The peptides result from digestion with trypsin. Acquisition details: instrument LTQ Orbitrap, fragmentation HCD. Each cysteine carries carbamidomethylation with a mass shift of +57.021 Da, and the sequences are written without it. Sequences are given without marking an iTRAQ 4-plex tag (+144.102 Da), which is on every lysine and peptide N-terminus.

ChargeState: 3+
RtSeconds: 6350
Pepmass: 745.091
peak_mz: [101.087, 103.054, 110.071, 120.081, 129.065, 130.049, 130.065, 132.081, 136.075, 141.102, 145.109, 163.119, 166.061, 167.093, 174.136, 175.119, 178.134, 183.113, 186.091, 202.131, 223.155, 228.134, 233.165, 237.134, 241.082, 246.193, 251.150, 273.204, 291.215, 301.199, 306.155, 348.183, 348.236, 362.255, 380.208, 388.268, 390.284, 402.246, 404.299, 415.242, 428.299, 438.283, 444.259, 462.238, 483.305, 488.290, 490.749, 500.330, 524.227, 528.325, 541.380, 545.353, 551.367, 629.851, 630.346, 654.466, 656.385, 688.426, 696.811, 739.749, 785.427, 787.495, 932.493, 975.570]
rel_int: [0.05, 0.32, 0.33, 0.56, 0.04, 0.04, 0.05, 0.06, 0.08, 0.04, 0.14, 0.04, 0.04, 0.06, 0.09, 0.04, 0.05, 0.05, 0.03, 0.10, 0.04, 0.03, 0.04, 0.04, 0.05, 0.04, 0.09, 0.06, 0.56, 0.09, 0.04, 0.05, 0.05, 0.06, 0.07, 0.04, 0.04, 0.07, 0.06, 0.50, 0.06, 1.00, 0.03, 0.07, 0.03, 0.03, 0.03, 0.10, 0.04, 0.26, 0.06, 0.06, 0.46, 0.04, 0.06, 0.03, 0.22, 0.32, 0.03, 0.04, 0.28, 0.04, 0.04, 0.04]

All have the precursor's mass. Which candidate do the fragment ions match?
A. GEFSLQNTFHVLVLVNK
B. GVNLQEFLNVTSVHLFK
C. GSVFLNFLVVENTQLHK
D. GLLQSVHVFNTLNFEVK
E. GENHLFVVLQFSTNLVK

B fits best. The b and y ions that match come to 2 for A, 14 for B, 2 for C, 4 for D and 4 for E.

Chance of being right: 0.99
Assigned peaks:
y2: 438.28
F immonium: 120.08
y1: 291.22
b3: 415.24
y3: 551.37
H immonium: 110.07
y4: 688.43
b6: 785.43
b4: 528.33
b5: 656.39
whole tag: 145.11
b1: 202.13
a4: 500.33
int(HL): 251.15
a1: 174.14
b2: 301.20
a2: 273.20
int(HL-CO): 223.16
int(VH): 237.13
b7: 932.49
y7: 975.57
y5: 787.50
int(NL): 228.13
y7++: 488.29